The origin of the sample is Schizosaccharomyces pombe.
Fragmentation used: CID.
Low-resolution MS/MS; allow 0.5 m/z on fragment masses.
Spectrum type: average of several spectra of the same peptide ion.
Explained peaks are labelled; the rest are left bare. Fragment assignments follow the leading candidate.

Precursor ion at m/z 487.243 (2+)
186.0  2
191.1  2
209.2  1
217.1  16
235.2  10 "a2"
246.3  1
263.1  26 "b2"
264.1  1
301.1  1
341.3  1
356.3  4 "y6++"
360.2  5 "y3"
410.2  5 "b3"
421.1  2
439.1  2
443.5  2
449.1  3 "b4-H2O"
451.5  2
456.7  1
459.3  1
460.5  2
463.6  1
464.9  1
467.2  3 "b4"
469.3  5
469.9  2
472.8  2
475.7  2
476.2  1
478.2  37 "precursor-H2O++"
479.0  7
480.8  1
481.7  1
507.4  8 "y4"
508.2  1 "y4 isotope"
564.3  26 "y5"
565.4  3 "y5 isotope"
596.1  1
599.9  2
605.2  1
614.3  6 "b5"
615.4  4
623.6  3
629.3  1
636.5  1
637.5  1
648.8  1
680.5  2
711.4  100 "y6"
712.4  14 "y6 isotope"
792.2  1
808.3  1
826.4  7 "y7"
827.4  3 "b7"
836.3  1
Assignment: FDFGFNVK (confidence 0.99)
Modifications: none
Chemical formula: C48H64N10O12
Theoretical neutral mass: 972.4705 Da
Bond coverage: 6 of 7
Protein's organism: Schizosaccharomyces pombe
Order not fixed by the main ion series: N6-V7